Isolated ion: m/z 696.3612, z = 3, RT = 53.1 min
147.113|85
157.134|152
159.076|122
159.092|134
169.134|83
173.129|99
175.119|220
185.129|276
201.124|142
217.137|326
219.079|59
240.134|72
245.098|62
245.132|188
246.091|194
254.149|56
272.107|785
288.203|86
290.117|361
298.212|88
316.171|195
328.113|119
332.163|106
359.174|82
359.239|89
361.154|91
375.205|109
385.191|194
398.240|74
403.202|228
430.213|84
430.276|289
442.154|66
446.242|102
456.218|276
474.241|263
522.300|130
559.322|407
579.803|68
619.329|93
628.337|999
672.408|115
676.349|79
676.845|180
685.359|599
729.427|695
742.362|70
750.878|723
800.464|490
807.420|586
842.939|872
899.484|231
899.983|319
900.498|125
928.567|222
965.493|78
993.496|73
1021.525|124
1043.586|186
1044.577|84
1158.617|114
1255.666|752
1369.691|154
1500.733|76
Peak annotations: 175.119 y1 +R | 288.203 y2 +L | 359.239 y3 +A | 430.276 y4 +A | 559.322 y5 +E | 672.408 y6 +L | 729.427 y7 +G | 800.464 y8 +A | 928.567 y9 +K | 1043.586 y10 +D | 522.300 y10 2+ | 1158.617 y11 +D | 579.803 y11 2+ | 1255.666 y12 +P | 628.337 y12 2+ | 1369.691 y13 +N | 685.359 y13 2+ | 1500.733 y14 +M | 750.878 y14 2+ | 807.420 y15 2+ +I | 842.939 y16 2+ +A | 899.484 y17 2+ +L | 159.076 b2 +AS | 290.117 b3 +M | 403.202 b4 +L | 474.241 b5 +A | 619.329 y12-H2O 2+ | 676.349 y13-H2O 2+ | 676.845 y13-NH3 2+ | 742.362 y14-NH3 2+ | 272.107 b3-H2O | 385.191 b4-H2O | 375.205 a4 | 446.242 a5 | 157.134 int LA-CO | 185.129 int LA | 217.137 int ML-CO | 219.079 int SM | 245.132 int ML | 246.091 int MN | 298.212 int LAI | 316.171 int MLA | 328.113 int PDD | 332.163 int SML | 359.174 int IMN | 430.213 int AIMN | 442.154 int NPDD | 899.983 y17 2+ iso1
What it could be:
1) ASMLAIMNPDDKAGLEAALR, 99%
PTMs: none
Elemental formula: C88H151N25O29S2
Precursor error: +3.2 ppm
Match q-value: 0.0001
Order not shown by the fragments: A1-S2

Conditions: The peptides come from proteins digested with trypsin.